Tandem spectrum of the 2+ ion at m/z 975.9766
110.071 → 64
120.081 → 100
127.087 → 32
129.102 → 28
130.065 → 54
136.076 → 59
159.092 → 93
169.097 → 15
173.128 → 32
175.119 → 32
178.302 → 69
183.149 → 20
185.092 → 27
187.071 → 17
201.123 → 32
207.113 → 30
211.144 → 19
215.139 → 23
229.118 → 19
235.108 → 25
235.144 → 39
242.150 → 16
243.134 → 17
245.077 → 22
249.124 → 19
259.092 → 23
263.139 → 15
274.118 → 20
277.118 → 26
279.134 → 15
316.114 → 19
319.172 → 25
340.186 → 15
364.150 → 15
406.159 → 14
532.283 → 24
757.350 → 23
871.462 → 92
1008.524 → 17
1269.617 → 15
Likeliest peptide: YVDELHM(+15.99)SIIDWTTVL
Certainty: speculative, 25%
Peak labels:
* 263.139 = b2
* 757.350 = b6
* 235.144 = a2
* 110.071 = imm H
* 136.076 = imm Y
* 159.092 = imm W

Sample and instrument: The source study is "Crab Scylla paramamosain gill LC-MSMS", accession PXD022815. Biological source: Scylla paramamosain. Gill proteins extracted with 8 M urea and sonication, cleaned up, separated by SDS-PAGE in five fractions, in-gel trypsin digestion, fractions pooled; C18 nanoLC with 194 min gradient on Orbitrap Fusion Lumos, DDA HCD; MaxQuant LFQ. Protease for the digest: trypsin. Spectra from Orbitrap Fusion Lumos, fragmentation method HCD.